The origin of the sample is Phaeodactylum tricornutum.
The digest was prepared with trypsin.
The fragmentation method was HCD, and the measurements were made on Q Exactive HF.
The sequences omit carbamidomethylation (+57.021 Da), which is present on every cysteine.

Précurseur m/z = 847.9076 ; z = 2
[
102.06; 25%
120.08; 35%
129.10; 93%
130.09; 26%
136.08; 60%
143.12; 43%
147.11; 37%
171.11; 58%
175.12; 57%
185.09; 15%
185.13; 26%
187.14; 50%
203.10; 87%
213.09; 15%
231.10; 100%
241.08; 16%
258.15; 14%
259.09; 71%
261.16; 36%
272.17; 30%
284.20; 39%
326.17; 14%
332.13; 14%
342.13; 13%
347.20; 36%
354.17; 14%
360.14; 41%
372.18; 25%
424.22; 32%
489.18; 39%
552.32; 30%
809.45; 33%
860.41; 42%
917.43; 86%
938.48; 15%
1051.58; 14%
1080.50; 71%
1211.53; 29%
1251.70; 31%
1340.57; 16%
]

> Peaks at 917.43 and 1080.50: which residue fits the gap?
The gap is 163.07, which matches tyrosine (Y), residue mass 163.06.

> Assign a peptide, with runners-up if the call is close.
1) AVLAEMYGPETADATR (confidence 99%)

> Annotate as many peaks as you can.
y9: 917.43
y10: 1080.50
immonium Y: 136.08
b2: 171.11
y1: 175.12
a2: 143.12
y8: 860.41
b3: 284.20
y3: 347.20
y11: 1211.53
immonium E: 102.06
y12: 1340.57
int(AEM): 332.13